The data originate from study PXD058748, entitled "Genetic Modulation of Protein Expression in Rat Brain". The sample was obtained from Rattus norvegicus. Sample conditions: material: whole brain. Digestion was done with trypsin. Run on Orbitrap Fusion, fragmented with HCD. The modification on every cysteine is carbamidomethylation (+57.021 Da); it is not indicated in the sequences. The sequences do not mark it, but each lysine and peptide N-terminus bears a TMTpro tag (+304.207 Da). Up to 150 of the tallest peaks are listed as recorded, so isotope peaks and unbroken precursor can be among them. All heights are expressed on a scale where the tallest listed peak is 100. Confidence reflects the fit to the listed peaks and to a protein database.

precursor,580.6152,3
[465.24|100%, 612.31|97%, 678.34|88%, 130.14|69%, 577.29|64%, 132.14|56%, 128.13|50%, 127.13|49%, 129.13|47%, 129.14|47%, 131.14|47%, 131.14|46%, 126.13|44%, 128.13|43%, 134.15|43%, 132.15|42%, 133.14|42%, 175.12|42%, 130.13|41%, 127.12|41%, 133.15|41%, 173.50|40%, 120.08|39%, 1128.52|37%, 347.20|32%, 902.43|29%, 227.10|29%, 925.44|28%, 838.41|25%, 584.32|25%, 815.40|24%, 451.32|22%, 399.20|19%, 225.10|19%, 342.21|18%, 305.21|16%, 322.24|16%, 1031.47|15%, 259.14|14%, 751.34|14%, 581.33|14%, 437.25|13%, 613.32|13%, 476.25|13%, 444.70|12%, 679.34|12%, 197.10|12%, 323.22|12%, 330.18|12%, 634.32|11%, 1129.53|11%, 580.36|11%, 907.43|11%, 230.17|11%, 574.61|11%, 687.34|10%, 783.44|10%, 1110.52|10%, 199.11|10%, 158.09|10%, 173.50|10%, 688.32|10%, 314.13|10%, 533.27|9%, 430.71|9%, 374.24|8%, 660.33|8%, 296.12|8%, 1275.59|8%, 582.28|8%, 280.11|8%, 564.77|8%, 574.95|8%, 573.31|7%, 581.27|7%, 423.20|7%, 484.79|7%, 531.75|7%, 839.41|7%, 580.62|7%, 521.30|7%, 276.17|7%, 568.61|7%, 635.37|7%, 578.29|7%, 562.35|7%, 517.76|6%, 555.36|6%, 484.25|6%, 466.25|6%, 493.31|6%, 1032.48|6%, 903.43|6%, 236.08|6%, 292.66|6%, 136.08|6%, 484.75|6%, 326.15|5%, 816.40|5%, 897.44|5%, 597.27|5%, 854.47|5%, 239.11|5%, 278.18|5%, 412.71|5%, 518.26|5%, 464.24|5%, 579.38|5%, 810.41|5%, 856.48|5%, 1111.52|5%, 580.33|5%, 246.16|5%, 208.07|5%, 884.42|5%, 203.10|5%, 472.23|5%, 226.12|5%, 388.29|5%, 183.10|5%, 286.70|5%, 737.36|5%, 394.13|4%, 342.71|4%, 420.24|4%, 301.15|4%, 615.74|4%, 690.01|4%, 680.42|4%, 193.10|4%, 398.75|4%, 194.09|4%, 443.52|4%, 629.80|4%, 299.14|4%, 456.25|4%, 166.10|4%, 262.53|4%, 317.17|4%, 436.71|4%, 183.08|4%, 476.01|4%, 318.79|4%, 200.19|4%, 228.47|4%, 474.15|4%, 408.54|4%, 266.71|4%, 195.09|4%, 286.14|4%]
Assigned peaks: 120.08 is imm(F); 126.13 is tag reporter; 127.12 is tag reporter; 127.13 is tag reporter; 128.13 is tag reporter; 128.13 is tag reporter; 129.13 is tag reporter; 129.14 is tag reporter; 130.13 is tag reporter; 130.14 is tag reporter; 131.14 is tag reporter; 131.14 is tag reporter; 132.14 is tag reporter; 132.15 is tag reporter; 133.14 is tag reporter; 133.15 is tag reporter; 134.15 is tag reporter; 158.09 is y1-NH3; 175.12 is y1; 197.10 is internal SH-CO; 199.11 is internal PE-CO; 203.10 is internal TT; 225.10 is internal SH; 227.10 is internal PE; 239.11 is internal HT; 259.14 is y2-NH3; 276.17 is y2; 296.12 is internal PES-H2O; 305.21 is intact tag; 314.13 is internal PES; 326.15 is internal SHT; 330.18 is y3-NH3; 347.20 is y3; 399.20 is y7-H2O 2+; 437.25 is a1; 465.24 is b1; 466.25 is b1 M+1; 476.25 is y4; 531.75 is b6 2+; 564.77 is y10 2+; 574.61 is p-H2O 3+; 574.95 is p-H2O 3+ M+1; 577.29 is y5; 578.29 is y5 M+1; 580.62 is p 3+; 582.28 is b7 2+; 584.32 is a2; 612.31 is b2; 613.32 is b2 M+1; 660.33 is y6-H2O; 678.34 is y6; 679.34 is y6 M+1; 688.32 is b9-H2O 2+; 810.41 is a4; 815.40 is y7; 816.40 is y7 M+1; 838.41 is b4; 839.41 is b4 M+1; 884.42 is y8-H2O; 897.44 is a5; 902.43 is y8; 903.43 is y8 M+1; 907.43 is b5-H2O; 925.44 is b5; 1031.47 is y9; 1032.48 is y9 M+1; 1110.52 is y10-H2O; 1111.52 is y10-H2O M+1; 1128.52 is y10; 1129.53 is y10 M+1; 1275.59 is y11
Best candidate: CFPESHTTEATR, near certain, 99%
Monoisotopic mass: 1738.8269 Da | Backbone bonds with an ion: 11 of 11 | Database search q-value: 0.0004 | Organism: Rattus norvegicus | Observed mass: 1738.824 Da | Order not fixed by the main ion series: none